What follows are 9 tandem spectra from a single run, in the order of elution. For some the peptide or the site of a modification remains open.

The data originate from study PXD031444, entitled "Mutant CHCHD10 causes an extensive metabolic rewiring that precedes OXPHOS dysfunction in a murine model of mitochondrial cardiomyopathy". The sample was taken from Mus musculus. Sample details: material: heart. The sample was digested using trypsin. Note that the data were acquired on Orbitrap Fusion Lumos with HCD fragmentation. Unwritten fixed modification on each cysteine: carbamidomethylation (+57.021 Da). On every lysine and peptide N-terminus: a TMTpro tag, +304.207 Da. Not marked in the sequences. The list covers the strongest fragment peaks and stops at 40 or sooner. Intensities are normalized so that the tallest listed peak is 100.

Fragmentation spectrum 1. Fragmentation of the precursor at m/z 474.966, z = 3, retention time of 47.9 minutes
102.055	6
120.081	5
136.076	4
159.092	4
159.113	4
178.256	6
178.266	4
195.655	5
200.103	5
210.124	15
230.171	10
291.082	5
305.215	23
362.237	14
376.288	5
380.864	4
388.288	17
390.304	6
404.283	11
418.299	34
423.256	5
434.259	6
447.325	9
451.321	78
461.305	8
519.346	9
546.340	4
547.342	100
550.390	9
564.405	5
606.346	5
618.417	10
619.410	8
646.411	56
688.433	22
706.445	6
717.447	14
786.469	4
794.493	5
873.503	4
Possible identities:
#1 IEVASS[-18.0106]VK	more likely than not, 75%
#2 IEVAS[-18.0106]SVK	less likely, 15%
Identified fragments, assuming the first: 547.342 is b2+, 451.321 is y1+, 646.411 is b3+, 418.299 is b1+, 305.215 is intact tag, 688.433 is y4-H2O+, 717.447 is b4+, 618.417 is a3+, 519.346 is a2+, 550.390 is y2+, 619.410 is y3+, 390.304 is a1+, 102.055 is imm. E, 706.445 is y4+, 786.469 is b5-H2O+, 873.503 is b6+

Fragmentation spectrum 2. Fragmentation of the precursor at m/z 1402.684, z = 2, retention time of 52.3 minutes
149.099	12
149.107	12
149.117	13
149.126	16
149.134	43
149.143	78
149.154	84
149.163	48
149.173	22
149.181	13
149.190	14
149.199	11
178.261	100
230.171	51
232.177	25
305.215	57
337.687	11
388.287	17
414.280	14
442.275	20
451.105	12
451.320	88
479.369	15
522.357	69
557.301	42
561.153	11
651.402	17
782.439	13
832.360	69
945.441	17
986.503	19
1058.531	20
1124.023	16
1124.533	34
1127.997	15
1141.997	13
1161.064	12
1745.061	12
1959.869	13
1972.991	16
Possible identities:
#1 HDCDLLREQYEEEMEAK at M+1	highly likely, 85%
#2 HDCDLLREQ[+0.9840]YEEEMEAK	less likely, 10%
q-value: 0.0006
Identified fragments, assuming the first: 451.320 is y1+, 522.357 is y2+, 832.360 is b4+, 305.215 is intact tag, 557.301 is b2+, 1124.533 is y15++ isotope, 442.275 is b1+, 1058.531 is b6+, 986.503 is y13++, 945.441 is b5+, 651.402 is y3+, 1124.023 is y15++, 414.280 is a1+, 782.439 is y4+

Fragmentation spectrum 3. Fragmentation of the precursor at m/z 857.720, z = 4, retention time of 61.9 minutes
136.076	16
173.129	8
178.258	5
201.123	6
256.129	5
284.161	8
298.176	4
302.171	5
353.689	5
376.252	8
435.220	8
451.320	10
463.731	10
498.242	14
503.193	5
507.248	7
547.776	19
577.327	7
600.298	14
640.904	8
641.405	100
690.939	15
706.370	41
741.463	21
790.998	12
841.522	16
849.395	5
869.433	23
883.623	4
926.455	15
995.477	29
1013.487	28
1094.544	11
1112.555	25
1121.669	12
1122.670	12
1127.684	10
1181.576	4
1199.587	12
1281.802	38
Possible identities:
#1 ASNEYGSVSCTATLTVTVPTAEKK at M+1	almost certain, 99%
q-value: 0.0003
Identified fragments: 641.405 is y6++, 706.370 is b4+, 1281.802 is y6+, 995.477 is b7-H2O+, 1013.487 is b7+, 1112.555 is b8+, 869.433 is b5+, 741.463 is y8++, 841.522 is y10++, 136.076 is imm. Y, 690.939 is y7++, 926.455 is b6+, 790.998 is y9++, 1199.587 is b9+, 1094.544 is b8-H2O+, 451.320 is y1+, 284.161 is int. TVT-H2O, 173.129 is int. TV-CO, 376.252 is b1+, 577.327 is b3+, 201.123 is int. TV, 302.171 is int. TVT, 298.176 is int. TVP, 1181.576 is b9-H2O+, 883.623 is y2+

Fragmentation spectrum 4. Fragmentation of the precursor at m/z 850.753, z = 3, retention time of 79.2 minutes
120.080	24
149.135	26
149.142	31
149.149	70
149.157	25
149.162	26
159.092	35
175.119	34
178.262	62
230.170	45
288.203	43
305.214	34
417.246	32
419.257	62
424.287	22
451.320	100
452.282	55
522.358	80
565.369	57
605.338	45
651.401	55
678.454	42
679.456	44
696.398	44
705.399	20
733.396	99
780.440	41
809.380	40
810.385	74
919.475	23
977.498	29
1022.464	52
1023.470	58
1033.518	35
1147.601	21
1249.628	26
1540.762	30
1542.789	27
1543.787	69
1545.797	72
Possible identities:
#1 NWQWGGLSCDNFEEAK at M+1	almost certain, 99%
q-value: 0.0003
Identified fragments: 451.320 is y1+, 733.396 is b3+, 522.358 is y2+, 419.257 is b1+, 651.401 is y3+, 605.338 is b2+, 780.440 is y4+, 159.092 is imm. W, 1033.518 is b6+, 305.214 is intact tag, 120.080 is imm. F, 919.475 is b4+, 705.399 is a3+

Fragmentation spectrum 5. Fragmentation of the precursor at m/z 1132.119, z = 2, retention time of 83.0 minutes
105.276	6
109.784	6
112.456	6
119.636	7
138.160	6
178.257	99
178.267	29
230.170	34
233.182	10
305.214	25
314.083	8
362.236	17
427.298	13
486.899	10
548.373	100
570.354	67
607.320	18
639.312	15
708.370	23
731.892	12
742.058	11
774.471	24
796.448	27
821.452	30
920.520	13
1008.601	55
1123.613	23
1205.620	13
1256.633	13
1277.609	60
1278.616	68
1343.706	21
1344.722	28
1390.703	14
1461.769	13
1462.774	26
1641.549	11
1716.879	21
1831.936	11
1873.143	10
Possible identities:
#1 GMNTLVGYDLVPEPK, carrying a sodium ion in place of a proton (+21.982 Da) at an undetermined site	highly likely, 90%
Identified fragments: 548.373 is y2+, 1278.616 is b9+ isotope, 1277.609 is b9+, 821.452 is b5+, 305.214 is intact tag, 774.471 is y4+, 708.370 is b4+, 1123.613 is y7+, 1343.706 is y9+, 607.320 is b3+, 362.236 is b1+, 1390.703 is b10+, 920.520 is b6+

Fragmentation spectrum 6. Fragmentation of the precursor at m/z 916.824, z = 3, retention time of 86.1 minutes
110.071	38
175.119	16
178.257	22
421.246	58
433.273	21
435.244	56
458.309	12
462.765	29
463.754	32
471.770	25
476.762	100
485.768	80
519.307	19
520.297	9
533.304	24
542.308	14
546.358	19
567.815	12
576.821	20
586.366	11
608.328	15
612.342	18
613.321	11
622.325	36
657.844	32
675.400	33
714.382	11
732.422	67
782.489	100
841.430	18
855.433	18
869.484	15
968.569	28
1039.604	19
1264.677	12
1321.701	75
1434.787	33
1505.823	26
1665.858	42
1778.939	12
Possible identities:
#1 QIEGHTICALGD[-18.0106]GAAWPVQGLIR	highly likely, 85%
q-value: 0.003
Identified fragments: 476.762 is b6-H2O++, 782.489 is y7+, 485.768 is b6++, 1321.701 is y13+, 732.422 is b4+, 435.244 is b5++, 1665.858 is y16+, 110.071 is imm. H, 622.325 is b8++, 675.400 is b3+, 1434.787 is y14+, 657.844 is b9++, 968.569 is y8+, 1505.823 is y15+, 533.304 is b7-H2O++, 433.273 is b1+, 546.358 is b2+, 1039.604 is y9+, 855.433 is b14++, 175.119 is y1+, 869.484 is b5+, 542.308 is b7++, 1778.939 is y17+, 1264.677 is y12+, 458.309 is y4+, 714.382 is b10++, 586.366 is y5+, 613.321 is b8-H2O++

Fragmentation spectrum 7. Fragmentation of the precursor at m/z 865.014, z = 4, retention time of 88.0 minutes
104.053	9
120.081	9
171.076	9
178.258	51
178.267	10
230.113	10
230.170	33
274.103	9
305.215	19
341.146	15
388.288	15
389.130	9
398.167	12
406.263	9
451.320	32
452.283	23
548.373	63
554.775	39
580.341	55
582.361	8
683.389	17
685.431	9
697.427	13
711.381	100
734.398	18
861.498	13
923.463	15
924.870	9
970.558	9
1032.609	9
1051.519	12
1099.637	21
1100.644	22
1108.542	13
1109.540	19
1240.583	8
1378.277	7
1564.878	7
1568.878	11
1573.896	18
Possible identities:
#1 TVGGDLVEKVDLIDKFEHPK at M+1	highly likely, 90%
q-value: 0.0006
Identified fragments: 548.373 is y2+, 451.320 is y1+, 305.215 is intact tag, 734.398 is b5+, 861.498 is b11++, 697.427 is y6++, 685.431 is y3+, 406.263 is b1+, 120.081 is imm. F

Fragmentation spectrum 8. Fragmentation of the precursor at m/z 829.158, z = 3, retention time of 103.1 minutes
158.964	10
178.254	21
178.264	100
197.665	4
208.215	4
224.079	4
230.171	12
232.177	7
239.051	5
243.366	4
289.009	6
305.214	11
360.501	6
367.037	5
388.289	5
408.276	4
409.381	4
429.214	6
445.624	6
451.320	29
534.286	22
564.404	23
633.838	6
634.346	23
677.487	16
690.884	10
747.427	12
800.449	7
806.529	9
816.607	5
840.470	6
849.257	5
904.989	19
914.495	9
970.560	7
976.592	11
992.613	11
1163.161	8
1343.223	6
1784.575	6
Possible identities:
#1 NN[+0.9840]GKEDLIWEILK	highly likely, 90%
#2 N[+0.9840]NGKEDLIWEILK	less likely, 5%
Identified fragments, assuming the first: 451.320 is y1+, 634.346 is b6++, 564.404 is y2+, 534.286 is b2+, 904.989 is b10++, 677.487 is y3+, 747.427 is b8++, 992.613 is y5+, 976.592 is y11++, 305.214 is intact tag, 690.884 is b7++, 806.529 is y4+, 840.470 is b9++, 429.214 is int. IWE

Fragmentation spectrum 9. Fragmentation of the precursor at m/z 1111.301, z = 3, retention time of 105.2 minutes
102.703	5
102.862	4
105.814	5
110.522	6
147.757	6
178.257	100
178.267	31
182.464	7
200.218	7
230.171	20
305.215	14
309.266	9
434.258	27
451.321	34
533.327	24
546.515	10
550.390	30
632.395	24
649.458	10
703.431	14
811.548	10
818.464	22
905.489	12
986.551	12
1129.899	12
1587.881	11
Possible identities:
#1 EVVADSVWVDVKDSCIGTLVVK at M+1	highly likely, 90%
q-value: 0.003
Identified fragments: 451.321 is y1+, 550.390 is y2+, 434.258 is b1+, 533.327 is b2+, 632.395 is b3+, 818.464 is b5+, 305.215 is intact tag, 703.431 is b4+, 986.551 is b7-H2O+, 905.489 is b6+, 649.458 is y3+